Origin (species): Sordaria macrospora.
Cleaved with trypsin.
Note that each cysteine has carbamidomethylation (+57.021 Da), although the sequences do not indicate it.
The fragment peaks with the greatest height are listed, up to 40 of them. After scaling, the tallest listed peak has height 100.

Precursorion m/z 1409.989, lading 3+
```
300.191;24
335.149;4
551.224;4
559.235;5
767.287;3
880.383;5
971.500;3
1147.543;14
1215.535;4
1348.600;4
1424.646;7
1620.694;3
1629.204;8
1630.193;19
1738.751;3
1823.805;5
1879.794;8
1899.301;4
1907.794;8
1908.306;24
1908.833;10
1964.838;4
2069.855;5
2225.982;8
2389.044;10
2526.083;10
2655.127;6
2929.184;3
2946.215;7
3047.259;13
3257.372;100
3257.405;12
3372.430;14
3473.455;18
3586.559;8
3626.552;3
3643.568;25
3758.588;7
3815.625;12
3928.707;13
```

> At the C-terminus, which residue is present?
Arginine (R)

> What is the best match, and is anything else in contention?
SVLIGN(+0.98)GLTDPLTQYEHYRPMACGEGGYPAVLSESECR
Estimated confidence: highly likely

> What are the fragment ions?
{"b3": 300.191, "y2": 335.149, "y4": 551.224, "y6": 767.287, "y7": 880.383, "b10": 971.500, "y10": 1147.543, "y13": 1424.646, "y28-NH3++": 1620.694, "y28++": 1629.204, "y17-H2O": 1823.805, "y33++": 1879.794, "y34-H2O++": 1899.301, "y34++": 1908.306, "y35++": 1964.838, "y19": 2069.855, "y20": 2225.982, "y21": 2389.044, "y22": 2526.083, "y23": 2655.127, "y25-NH3": 2929.184, "y25": 2946.215, "y26": 3047.259, "y28": 3257.405, "y29": 3372.430, "y30": 3473.455, "y31": 3586.559, "y32-NH3": 3626.552, "y32": 3643.568, "y33": 3758.588, "y34": 3815.625, "y35": 3928.707}

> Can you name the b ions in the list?
b3 and b10.

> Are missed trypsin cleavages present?
None present.